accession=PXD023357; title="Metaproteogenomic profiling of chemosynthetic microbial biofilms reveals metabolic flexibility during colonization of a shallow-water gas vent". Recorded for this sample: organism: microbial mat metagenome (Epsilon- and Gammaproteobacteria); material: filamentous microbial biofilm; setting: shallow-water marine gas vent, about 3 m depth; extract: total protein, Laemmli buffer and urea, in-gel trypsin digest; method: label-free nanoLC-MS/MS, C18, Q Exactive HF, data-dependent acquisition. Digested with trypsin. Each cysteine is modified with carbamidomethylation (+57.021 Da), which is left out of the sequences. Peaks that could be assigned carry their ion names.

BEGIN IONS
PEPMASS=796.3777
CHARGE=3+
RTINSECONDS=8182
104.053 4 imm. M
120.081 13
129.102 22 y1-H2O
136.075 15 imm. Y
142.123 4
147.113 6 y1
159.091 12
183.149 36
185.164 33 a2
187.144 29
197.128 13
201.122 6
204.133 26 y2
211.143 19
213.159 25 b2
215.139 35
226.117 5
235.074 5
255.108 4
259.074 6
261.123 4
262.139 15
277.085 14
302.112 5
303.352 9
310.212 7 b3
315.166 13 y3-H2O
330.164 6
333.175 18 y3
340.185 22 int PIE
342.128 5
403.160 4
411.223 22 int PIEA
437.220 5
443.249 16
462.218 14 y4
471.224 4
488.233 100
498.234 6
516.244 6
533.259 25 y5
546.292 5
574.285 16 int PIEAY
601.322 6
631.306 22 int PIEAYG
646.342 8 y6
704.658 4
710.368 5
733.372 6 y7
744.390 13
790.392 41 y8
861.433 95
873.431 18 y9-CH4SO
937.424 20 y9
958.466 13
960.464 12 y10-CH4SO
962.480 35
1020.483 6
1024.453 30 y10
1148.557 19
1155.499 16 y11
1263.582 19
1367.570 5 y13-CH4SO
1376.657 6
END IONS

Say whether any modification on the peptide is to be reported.
Yes. Reportable: oxidation on M11 and oxidation on M14.

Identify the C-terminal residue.
K = lysine.

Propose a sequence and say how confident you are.
1. VLPIEAYGIEM[Oxidation]MSM[Oxidation]GSLAEEGK [0.95]

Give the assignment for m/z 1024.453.
The annotation at m/z 1024.453 is y10, which stands for the last 10 residues (SMGSLAEEGK), charge 1+.